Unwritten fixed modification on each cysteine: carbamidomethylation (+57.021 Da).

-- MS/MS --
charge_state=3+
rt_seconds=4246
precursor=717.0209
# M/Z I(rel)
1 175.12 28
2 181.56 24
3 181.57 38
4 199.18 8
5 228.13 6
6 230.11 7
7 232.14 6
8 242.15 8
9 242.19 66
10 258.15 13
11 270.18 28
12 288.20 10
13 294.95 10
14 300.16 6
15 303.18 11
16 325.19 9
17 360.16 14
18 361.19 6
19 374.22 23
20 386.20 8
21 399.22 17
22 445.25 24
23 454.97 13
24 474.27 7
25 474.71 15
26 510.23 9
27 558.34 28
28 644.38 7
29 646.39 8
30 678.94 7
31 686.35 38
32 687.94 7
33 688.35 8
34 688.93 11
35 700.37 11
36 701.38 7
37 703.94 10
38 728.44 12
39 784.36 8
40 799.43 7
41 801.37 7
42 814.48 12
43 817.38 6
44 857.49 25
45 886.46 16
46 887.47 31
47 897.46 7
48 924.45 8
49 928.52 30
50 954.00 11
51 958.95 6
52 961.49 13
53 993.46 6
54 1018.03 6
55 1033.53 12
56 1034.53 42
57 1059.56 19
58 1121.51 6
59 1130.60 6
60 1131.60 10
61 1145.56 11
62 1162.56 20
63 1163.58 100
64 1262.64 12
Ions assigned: [(175.12, "y1"), (303.18, "y2"), (374.22, "y3"), (445.25, "y4"), (558.34, "y5"), (728.44, "y6"), (857.49, "y7"), (928.52, "y8"), (1059.56, "y9"), (1130.60, "y10"), (258.15, "b2"), (386.20, "b3"), (801.37, "b7"), (474.71, "b8²⁺"), (510.23, "b9²⁺")]
Candidate sequences:
1. SK(ac)QEASQM(ox)AAMAEK(ac)LAAQR (0.90)
Calculated mass: 2148.0303 Da | Share of listed intensity explained: 26% | Observed mass: 2148.041 Da | Residues the ladder does not order: S1-K2, E4-Q7

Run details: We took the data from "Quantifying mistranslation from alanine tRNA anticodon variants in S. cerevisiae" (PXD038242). The origin of the sample is Saccharomyces cerevisiae. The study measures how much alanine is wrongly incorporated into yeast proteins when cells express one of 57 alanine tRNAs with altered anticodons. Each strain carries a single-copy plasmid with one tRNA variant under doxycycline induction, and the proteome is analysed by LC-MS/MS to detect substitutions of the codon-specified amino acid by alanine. Recorded for this sample: material: cells; medium: medium lacking leucine and uracil. Digestion: trypsin. Instrument: Orbitrap Eclipse, HCD.